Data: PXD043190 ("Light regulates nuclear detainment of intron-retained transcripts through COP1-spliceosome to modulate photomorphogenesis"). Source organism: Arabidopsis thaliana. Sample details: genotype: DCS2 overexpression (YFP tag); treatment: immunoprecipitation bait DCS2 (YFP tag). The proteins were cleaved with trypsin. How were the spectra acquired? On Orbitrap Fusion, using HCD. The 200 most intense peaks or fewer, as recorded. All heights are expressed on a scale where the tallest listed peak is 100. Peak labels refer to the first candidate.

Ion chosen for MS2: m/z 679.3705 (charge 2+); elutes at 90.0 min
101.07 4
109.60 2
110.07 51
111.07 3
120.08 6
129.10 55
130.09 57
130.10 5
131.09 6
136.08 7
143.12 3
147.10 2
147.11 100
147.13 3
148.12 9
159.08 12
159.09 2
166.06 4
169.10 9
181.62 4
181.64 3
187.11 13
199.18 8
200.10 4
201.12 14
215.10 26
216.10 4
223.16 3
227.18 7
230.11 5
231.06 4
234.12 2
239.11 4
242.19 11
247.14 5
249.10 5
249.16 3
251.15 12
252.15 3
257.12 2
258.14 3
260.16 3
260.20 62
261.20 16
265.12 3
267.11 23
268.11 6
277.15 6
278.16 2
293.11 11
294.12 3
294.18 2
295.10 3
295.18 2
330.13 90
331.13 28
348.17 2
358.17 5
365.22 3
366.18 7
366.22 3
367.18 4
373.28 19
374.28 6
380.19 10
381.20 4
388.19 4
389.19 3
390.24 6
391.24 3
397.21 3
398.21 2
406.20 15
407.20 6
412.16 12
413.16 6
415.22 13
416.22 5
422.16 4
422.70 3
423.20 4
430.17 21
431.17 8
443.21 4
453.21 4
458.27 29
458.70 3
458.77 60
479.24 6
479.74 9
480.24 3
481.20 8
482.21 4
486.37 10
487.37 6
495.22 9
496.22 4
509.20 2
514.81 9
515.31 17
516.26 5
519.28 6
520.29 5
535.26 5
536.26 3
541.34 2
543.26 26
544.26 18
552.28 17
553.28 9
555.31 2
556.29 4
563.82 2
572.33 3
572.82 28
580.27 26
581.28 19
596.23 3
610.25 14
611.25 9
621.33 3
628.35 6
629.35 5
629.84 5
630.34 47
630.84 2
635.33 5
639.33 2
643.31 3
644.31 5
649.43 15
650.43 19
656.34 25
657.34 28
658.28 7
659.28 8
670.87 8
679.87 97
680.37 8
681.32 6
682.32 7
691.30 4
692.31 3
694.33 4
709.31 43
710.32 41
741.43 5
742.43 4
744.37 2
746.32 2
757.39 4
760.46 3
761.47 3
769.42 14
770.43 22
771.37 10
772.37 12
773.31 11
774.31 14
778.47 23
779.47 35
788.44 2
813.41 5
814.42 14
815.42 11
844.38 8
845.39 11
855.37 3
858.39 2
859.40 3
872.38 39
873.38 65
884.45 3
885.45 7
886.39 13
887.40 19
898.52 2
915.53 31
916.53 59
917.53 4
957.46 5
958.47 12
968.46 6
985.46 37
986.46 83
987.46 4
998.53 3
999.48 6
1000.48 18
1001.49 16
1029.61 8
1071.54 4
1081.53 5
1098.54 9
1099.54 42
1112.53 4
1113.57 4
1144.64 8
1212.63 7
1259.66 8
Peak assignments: 147.11 is y1, 330.13 is b3, 260.20 is y2, 130.09 is y1-17, 129.10 is y1-18, 110.07 is Imm-H, 709.31 is b6, 872.38 is b7, 985.46 is b8, 915.53 is y7, 458.27 is y7^2+, 331.13 is b3 iso1, 215.10 is b2, 580.27 is b5, 543.26 is IHEY internal, 778.47 is y6, 430.17 is HEY internal, 581.28 is b5 iso1, 373.28 is y3, 544.26 is IHEY internal iso1, 552.28 is a5, 261.20 is y2 iso1, 649.43 is y5, 406.20 is EYL internal, 187.11 is a2, 415.22 is a4, 412.16 is HEY-18 internal, 242.19 is y2-18, 380.19 is IHE internal, 486.37 is y4, 553.28 is a5 iso1, 495.22 is DIHE internal, 148.12 is y1 iso1, 514.81 is y8^2+, 1098.54 is b9, 431.17 is HEY internal iso1, 844.38 is a7, 481.20 is DDIH internal, 136.08 is Imm-Y, 366.18 is DIH internal, 519.28 is EYLL internal, 407.20 is EYL internal iso1, 487.37 is y4 iso1, 374.28 is y3 iso1, 131.09 is y1-17 iso1, 413.16 is HEY-18 internal iso1, 681.32 is a6, 390.24 is YLL internal, 957.46 is a8, 130.10 is y1-18 iso1, 629.84 is y10^2+, 416.22 is a4 iso1, 216.10 is b2 iso1, 388.19 is EYL-18 internal, 381.20 is IHE internal iso1, 691.30 is b6-18, 482.21 is DDIH internal iso1, 496.22 is DIHE internal iso1, 367.18 is DIH internal iso1, 443.21 is b4, 111.07 is Imm-H iso1, 692.31 is b6-18 iso1, 760.46 is y6-18, 391.24 is YLL internal iso1, 563.82 is y9-17^2+
Leading candidate: VDDIHEYLLLK
Conf.: 99%
Modified residues: none; Chemical formula: C63H100N14O19; Calculated monoisotopic mass: 1356.7289 Da; Precursor error: -1.8 ppm; Matched intensity: 45%; Backbone bonds with an ion: 10 of 10; Measured neutral mass: 1356.726 Da; Cleavage: one end was not made by the enzyme; Residues whose order the peaks leave open: none